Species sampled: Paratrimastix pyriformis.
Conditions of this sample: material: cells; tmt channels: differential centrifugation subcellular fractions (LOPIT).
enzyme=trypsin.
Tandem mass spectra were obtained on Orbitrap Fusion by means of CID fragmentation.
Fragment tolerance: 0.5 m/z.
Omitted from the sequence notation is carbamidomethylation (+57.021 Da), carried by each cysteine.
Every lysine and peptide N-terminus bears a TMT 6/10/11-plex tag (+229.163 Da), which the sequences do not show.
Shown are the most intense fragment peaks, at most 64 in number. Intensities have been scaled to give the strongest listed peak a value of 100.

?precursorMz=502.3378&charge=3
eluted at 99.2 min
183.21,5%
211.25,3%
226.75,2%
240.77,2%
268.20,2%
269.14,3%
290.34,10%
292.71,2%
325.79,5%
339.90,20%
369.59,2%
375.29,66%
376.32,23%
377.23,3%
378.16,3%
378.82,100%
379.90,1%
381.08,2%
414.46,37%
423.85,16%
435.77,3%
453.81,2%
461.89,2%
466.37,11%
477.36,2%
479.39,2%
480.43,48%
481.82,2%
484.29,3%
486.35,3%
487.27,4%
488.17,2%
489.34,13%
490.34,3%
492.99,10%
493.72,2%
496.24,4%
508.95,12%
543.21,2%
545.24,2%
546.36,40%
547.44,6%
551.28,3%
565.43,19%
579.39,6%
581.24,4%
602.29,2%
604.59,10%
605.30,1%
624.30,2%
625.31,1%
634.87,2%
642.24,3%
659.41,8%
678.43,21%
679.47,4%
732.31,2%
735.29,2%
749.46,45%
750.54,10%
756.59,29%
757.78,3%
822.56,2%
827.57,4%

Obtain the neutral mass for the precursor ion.
Using (m/z − 1.00728) × 3, the mass is 1503.992 Da.

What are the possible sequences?
1. LHVVAPLGLK: very high

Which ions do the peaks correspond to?
290.34 [b3^2]; 339.90 [b4^2]; 375.29 [b5^2]; 378.82 [y5^2]; 414.46 [y6^2]; 423.85 [b6^2]; 480.43 [b7^2]; 489.34 [y2]; 490.34 [y2+i]; 508.95 [b8^2]; 546.36 [y3]; 547.44 [y3+i]; 551.28 [a3]; 565.43 [b9^2]; 579.39 [b3]; 659.41 [y4]; 678.43 [b4]; 679.47 [b4+i]; 749.46 [b5]; 750.54 [b5+i]; 756.59 [y5]; 757.78 [y5+i]; 827.57 [y6]

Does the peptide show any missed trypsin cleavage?
None.

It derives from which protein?
Beta-lactamase (PAPYR_4976, A0ABQ8UL67), residues 255 to 264.